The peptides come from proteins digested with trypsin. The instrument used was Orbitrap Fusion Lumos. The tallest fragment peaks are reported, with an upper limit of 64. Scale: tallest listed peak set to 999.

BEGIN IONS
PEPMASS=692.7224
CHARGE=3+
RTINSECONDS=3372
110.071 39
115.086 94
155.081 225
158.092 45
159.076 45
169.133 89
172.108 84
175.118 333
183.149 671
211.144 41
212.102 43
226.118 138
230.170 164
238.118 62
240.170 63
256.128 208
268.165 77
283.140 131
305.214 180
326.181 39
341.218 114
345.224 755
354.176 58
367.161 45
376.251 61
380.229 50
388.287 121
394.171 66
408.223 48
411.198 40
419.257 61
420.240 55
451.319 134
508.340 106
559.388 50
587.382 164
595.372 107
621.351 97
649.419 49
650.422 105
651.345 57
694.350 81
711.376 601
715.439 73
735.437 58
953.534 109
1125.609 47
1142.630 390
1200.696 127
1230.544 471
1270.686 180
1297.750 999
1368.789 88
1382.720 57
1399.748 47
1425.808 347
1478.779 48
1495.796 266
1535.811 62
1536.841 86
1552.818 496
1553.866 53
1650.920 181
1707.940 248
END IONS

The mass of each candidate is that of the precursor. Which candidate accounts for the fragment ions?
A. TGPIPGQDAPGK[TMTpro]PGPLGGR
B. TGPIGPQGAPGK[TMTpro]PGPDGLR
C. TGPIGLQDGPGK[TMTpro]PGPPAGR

Answer: B (TGPIGPQGAPGK[TMTpro]PGPDGLR). For the b and y ions, the match counts are 7 for A, 13 for B and 8 for C.

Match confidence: firm, 99%
Identified fragments: 155.081 internal-GP, 158.092 y1-17, 159.076 b2, 175.118 y1, 183.149 internal-PI-28, 211.144 internal-PI, 226.118 internal-PQ, 238.118 b3-18, 256.128 b3, 268.165 internal-GPI, 283.140 internal-GPQ, 305.214 cleaved tag, 345.224 y3, 354.176 internal-PQGA, 367.161 internal-PGPD, 408.223 b5-18, 587.382 internal-PGK[TMTpro], 651.345 b7, 694.350 y7-17, 711.376 y7, 1200.696 y9, 1297.750 y10, 1368.789 y11, 1425.808 y12, 1536.841 y13-17, 1553.866 y13, 1650.920 y14, 1707.940 y15